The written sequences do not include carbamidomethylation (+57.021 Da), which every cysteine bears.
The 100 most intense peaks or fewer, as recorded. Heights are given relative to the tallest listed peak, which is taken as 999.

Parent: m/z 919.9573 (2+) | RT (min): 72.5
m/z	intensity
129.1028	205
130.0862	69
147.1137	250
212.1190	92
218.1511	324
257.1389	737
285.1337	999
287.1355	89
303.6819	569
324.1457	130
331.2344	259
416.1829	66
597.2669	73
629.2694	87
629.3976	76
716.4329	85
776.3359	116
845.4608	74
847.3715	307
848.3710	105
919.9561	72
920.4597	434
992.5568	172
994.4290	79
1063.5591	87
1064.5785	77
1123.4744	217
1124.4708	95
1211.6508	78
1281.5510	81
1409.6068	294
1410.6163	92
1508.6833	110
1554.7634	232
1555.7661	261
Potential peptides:
- HFSQEFAFESAQVLAK (99%)
PTMs: none | Formula: C85H123N21O25 | Backbone bonds with an ion: 12 of 15 | Protein: Phosphoglucomutase (IGS65_002860, A0AAX1K4R5) | Stretches of unproven order: H1-F2, S3-E5
Assignments: 285.1337: b2+ | 257.1389: a2+ | 218.1511: y2+ | 847.3715: b7+ | 1409.6068: b12+ | 1555.7661: y14+ 13C | 331.2344: y3+ | 147.1137: y1+ | 1554.7634: y14+ | 1123.4744: b9+ | 129.1028: y1-H2O+ | 992.5568: y9+ | 776.3359: b6+ | 1508.6833: b13+ | 848.3710: b7+ 13C | 1124.4708: b9+ 13C | 1410.6163: b12+ 13C | 287.1355: internal SAQ | 629.2694: b5+ | 1063.5591: y10+ | 716.4329: y7+ | 1281.5510: b11+ | 994.4290: b8+ | 629.3976: y6+ | 845.4608: y8+ | 919.9561: prec++ | 130.0862: y1-NH3+

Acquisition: Sample origin: Streptococcus mutans serotype C. The proteins underwent trypsin digestion. Tandem mass spectra were obtained on Q Exactive HF.